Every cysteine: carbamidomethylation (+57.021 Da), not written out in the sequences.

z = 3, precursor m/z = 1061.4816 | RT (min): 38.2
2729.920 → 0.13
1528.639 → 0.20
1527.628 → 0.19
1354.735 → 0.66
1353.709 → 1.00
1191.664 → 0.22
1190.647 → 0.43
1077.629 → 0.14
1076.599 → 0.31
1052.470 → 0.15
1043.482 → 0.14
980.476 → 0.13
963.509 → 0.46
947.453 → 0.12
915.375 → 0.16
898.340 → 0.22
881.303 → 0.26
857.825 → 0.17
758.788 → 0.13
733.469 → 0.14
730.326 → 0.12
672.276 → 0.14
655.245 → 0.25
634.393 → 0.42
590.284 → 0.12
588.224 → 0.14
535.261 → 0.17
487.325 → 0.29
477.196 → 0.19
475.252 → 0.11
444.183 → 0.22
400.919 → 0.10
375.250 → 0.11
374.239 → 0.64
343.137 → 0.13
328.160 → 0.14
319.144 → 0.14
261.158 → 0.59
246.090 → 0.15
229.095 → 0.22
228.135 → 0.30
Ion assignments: 261.158 = y2+ +NK | 374.239 = y3+ +L | 487.325 = y4+ +I | 634.393 = y5+ +F | 733.469 = y6+ +V | 963.509 = y8+ +DD | 1076.599 = y9+ +L | 1190.647 = y10+ +N | 1353.709 = y11+ +Y | 444.183 = b4+ | 672.276 = b6+ +NN | 655.245 = b6-NH3+ | 898.340 = b8-NH3+ | 228.135 = internal NL | 229.095 = internal NN | 246.090 = internal NM | 328.160 = internal NNV | 343.137 = internal NNN | 477.196 = internal DDVF
Putative peptide: NTNNNNNENNNNMNNVYNLDDVFILNK
ID confidence: high, 90%
Chemical formula: C130H200N42O50S | Monoisotopic mass: 3181.4119 Da | Mass error: +3.5 ppm | Intensity explained: 62% | Cleavages seen: 11 of 26 | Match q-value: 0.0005 | Neutral mass: 3181.423 Da

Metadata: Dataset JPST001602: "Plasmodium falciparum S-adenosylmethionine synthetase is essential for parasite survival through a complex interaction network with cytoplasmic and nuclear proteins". Protein digestion was performed with trypsin. Fragmentation type: HCD.